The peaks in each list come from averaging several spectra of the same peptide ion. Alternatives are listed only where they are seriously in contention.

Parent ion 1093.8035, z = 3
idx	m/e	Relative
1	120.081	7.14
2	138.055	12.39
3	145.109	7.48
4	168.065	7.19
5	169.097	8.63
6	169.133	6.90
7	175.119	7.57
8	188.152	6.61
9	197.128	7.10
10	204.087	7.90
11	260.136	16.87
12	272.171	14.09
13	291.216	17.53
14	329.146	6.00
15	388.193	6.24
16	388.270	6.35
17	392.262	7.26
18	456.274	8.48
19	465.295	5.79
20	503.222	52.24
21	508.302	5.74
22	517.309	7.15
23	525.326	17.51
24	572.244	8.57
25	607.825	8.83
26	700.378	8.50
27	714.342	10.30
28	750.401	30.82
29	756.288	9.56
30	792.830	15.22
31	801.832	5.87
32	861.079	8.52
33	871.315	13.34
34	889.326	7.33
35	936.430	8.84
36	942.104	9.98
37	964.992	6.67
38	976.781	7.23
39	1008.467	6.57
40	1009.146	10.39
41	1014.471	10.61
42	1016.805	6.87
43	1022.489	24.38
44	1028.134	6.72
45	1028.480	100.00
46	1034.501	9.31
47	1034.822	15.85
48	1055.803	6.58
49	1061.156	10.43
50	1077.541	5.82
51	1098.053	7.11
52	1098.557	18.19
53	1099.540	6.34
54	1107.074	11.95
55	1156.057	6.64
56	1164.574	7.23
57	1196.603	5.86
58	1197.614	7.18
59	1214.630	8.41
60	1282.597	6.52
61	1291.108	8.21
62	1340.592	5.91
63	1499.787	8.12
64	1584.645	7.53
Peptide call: [iTRAQ4plex]-DQDS[Phospho]S[Phospho]DDERALEDWVSSETTALPRPR
P(correct): 0.90
Elemental formula: C126[13C]3H205N38[15N]O57P2; Theoretical neutral mass: 3278.3888 Da; Backbone bonds with an ion: 11 of 25; Protein: DDB1- and CUL4-associated factor 8 (Dcaf8, Q8N7N5); Residues whose order the peaks leave open: S4-D6, E8-D13, W14-V15, S16-E18, T19-L22, P23-R24
Identified fragments: 145.109 tag ion, 175.119 y1, 260.136 b1, 272.171 y2, 388.193 b2, 456.274 y8^2, 503.222 b3, 508.302 y4-NH3, 525.326 y4, 572.244 b4-H3PO4, 607.825 y11^2, 750.401 y13^2, 1061.156 prec-H3PO4^3, 1098.053 y19-H2O^2, 1098.557 y19-NH3^2, 1107.074 y19^2, 1156.057 y20-NH3^2, 1164.574 y20^2, 1197.614 y11-NH3, 1214.630 y11, 1499.787 y13

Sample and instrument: The sample was prepared from Mus musculus. These are HCD spectra.